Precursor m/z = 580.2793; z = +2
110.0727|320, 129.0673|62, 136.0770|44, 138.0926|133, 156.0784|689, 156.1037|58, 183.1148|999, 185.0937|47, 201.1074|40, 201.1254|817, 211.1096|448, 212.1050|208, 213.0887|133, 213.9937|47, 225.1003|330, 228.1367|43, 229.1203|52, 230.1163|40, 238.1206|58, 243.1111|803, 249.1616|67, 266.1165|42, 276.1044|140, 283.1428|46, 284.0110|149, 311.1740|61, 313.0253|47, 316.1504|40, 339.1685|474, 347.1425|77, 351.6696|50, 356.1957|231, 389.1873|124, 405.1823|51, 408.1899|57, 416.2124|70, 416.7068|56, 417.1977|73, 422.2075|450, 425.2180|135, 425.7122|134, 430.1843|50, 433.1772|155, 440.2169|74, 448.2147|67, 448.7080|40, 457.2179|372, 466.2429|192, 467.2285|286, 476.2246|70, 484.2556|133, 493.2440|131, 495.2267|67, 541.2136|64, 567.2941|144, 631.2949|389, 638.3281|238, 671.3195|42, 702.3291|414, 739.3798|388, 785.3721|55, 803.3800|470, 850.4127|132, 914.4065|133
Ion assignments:
156.08 → y1 +H
243.11 → y2 +S
356.20 → y3 +I
484.26 → y4 +Q
631.29 → y5 +M[Oxidation]
316.15 → y5(2+)
702.33 → y6 +A
351.67 → y6(2+)
803.38 → y7 +T
229.12 → b2 +EV
225.10 → y2-H2O
466.24 → y4-H2O
467.23 → y4-NH3
567.29 → y5-CH4SO
638.33 → y6-CH4SO
739.38 → y7-CH4SO
785.37 → y7-H2O
914.41 → y8-NH3
457.22 → y8-H2O(2+)
211.11 → b2-H2O
339.17 → b3-H2O
440.22 → b4-H2O
201.13 → a2
212.11 → int QT-H2O
228.14 → int VQ
230.12 → int QT
276.10 → int M[Oxidation]Q
347.14 → int AM[Oxidation]Q
389.19 → int M[Oxidation]QI
476.22 → int M[Oxidation]QIS
110.07 → imm(H)
Putative peptide: EVQTAM[Oxidation]QISH (secure, 99%)
PTMs: oxidation on M6
Theoretical neutral mass: 1158.5339 Da
Backbone bonds with an ion: 8 of 9
Protein match: PPP2R1A-PPP2R2A-interacting phosphatase regulator 1 (PABIR1, Q96E09)
Position in protein: 106-115
Species: Homo sapiens
Neutral mass: 1158.544 Da

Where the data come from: The sample was obtained from Homo sapiens. Fragmentation was done with HCD.